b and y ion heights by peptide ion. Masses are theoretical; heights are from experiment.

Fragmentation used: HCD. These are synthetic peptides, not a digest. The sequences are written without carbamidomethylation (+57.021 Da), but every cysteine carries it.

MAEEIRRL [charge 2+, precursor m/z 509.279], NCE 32
132.102 0.07 = y1
203.085 0.99 = b2
279.198 0.91 = y4++
288.203 0.29 = y2
332.127 0.32 = b3
343.719 1.00 = y5++
443.732 0.56 = b7++
461.170 0.18 = b4
730.355 0.22 = b6
815.473 0.09 = y6
886.510 0.12 = y7

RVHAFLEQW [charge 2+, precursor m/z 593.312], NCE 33
205.097 0.38 = y1
232.640 0.09 = b4++
256.177 0.06 = b2
306.174 0.39 = b5++
333.156 0.11 = y2
362.716 0.25 = b6++
393.236 0.22 = b3
427.238 0.40 = b7++
464.273 0.34 = b4
491.267 0.14 = b8++
611.341 0.72 = b5
724.425 0.53 = b6
853.468 1.00 = b7
981.526 0.39 = b8

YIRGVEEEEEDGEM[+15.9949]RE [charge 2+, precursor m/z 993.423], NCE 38
148.060 0.03 = y1
277.155 0.15 = b2
304.162 0.23 = y2
433.256 0.42 = b3
451.197 0.10 = y3
490.277 0.06 = b4
553.262 0.03 = b9++
589.346 0.10 = b5
637.261 0.24 = y5
675.296 0.02 = b11++
718.388 0.40 = b6
752.288 0.02 = y6
847.431 0.29 = b7
881.331 0.02 = y7
919.897 0.02 = b15++
976.473 0.32 = b8
1105.516 0.24 = b9
1234.559 0.18 = b10
1268.458 0.02 = y10
1349.586 1.00 = b11
1406.607 0.10 = b12
1535.650 0.24 = b13

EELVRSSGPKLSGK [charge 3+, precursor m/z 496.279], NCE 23
147.113 0.18 = y1
204.134 0.05 = y2
259.092 0.47 = b2
291.166 0.04 = y3
315.203 0.16 = y6++
343.713 0.08 = y7++
372.177 0.05 = b3
387.229 0.03 = y8++
404.250 0.06 = y4
430.745 0.03 = y9++
471.245 0.06 = b4
508.796 0.23 = y10++
558.330 0.39 = y11++
598.835 0.03 = b11++
614.872 1.00 = y12++
629.398 0.04 = y6
670.862 0.29 = b13++
679.394 0.14 = y13++
686.420 0.04 = y7
858.432 0.03 = b8

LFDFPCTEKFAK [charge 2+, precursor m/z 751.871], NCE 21
147.113 0.09 = y1
218.150 0.07 = y2
261.160 0.20 = b2
365.218 0.04 = y3
376.187 0.57 = b3
490.747 0.17 = y8++
493.313 0.06 = y4
523.255 0.21 = b4
564.281 0.53 = y9++
620.308 0.03 = b5
621.795 0.46 = y10++
678.818 0.05 = b11++
695.329 0.26 = y11++
883.434 0.07 = y7
980.487 1.00 = y8
1010.429 0.04 = b8
1127.555 0.13 = y9
1138.524 0.02 = b9
1242.582 0.26 = y10
1285.592 0.04 = b10
1356.629 0.10 = b11

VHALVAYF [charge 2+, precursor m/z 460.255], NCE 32
166.086 1.00 = y1
237.135 0.32 = b2
308.172 0.53 = b3
329.150 0.14 = y2
421.256 0.46 = b4
520.324 0.39 = b5
591.361 0.62 = b6
683.376 0.03 = y6
754.425 0.08 = b7

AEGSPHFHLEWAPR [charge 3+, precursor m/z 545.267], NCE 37
175.119 0.12 = y1
201.087 0.40 = b2
258.108 0.07 = b3
272.172 0.21 = y2
343.209 0.19 = y3
454.741 0.11 = y7++
528.275 0.10 = y8++
529.288 0.66 = y4
596.804 0.21 = y9++
645.331 0.34 = y10++
658.331 0.46 = y5
717.357 0.11 = y12++
771.415 0.54 = y6
781.879 0.03 = y13++
908.474 1.00 = y7
1055.542 0.78 = y8
1192.601 0.17 = y9

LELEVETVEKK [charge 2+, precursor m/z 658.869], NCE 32
147.113 0.15 = y1
243.134 1.00 = b2
275.208 0.14 = y2
356.218 0.12 = b3
404.250 0.08 = y3
416.742 0.04 = y7++
481.264 0.03 = y8++
485.261 0.08 = b4
503.319 0.06 = y4
537.806 0.25 = y9++
584.329 0.03 = b5
602.327 0.07 = y10++
604.366 0.15 = y5
733.409 0.30 = y6
832.477 0.48 = y7
961.520 0.41 = y8
1074.604 0.47 = y9
1203.647 0.07 = y10